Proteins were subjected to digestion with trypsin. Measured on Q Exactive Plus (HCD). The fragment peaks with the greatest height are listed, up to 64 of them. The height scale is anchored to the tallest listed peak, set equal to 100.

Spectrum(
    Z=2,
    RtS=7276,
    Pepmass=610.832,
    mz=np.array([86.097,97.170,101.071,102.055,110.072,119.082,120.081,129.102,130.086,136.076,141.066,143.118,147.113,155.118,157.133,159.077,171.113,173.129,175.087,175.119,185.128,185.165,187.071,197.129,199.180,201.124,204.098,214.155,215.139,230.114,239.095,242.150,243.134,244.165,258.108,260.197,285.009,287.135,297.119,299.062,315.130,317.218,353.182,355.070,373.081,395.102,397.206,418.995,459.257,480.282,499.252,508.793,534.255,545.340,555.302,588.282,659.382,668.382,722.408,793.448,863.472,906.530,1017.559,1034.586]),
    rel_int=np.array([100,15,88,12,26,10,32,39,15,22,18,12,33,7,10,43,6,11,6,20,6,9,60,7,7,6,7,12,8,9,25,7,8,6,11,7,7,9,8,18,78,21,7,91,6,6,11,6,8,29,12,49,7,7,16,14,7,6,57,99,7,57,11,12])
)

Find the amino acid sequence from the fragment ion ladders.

The precursor ion (m/z 610.832, charge 2+) has a neutral mass of 1219.649 Da.

Stepping through the y ions from the C-terminus, beginning from water plus a proton (19.018):
y1 147.113: +128.095 = K
y2 260.197: +113.084 = L/I
y3 317.218: +57.021 = G
y4 480.282: +163.064 = Y
y6 722.408: +242.126 = perhaps E + L/I, or K + N (order unknown)
y7 793.448: +71.040 = A
y8 906.530: +113.082 = L/I
y9 1034.586: +128.056 = Q
Going from the last y ion to the whole peptide (MH+): 186.07 = perhaps W, or A + D, or E + G (order unknown)

b ladder as read from the N-terminus, with a proton (1.007) as the base:
b 187.071: +186.064 = perhaps W, or A + D, or E + G (order unknown)
b 315.130: +128.059 = Q
b 499.252: +184.122 = perhaps A + L/I (order unknown)

Result: <186.064>QLA<242.126>YGLK, incomplete where a mass is shown. Leu and Ile weigh the same, so both are written L.

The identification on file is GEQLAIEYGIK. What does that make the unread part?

The gap of 186.064 is GE, calculated 186.064.
The gap of 242.126 is IE, calculated 242.127.
Whole peptide: calculated 1219.645 Da, measured 1219.649.

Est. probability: 99%
Interpreted peaks:
86.097 immonium L/I
101.071 immonium Q
102.055 immonium E
129.102 y1-H2O
130.086 y1-NH3
136.076 immonium Y
143.118 int GI-CO
147.113 y1
157.133 int LA-CO
159.077 a2
171.113 int GI
185.128 int LA
187.071 b2
214.155 int QL-CO
215.139 int IE-CO
230.114 int EQ-CO
242.150 int QL
243.134 int IE
258.108 int EQ
260.197 y2
287.135 a3
297.119 b3-H2O
315.130 b3
317.218 y3
480.282 y4
499.252 b5
508.793 y9-H2O^2+
722.408 y6
793.448 y7
906.530 y8
1017.559 y9-NH3
1034.586 y9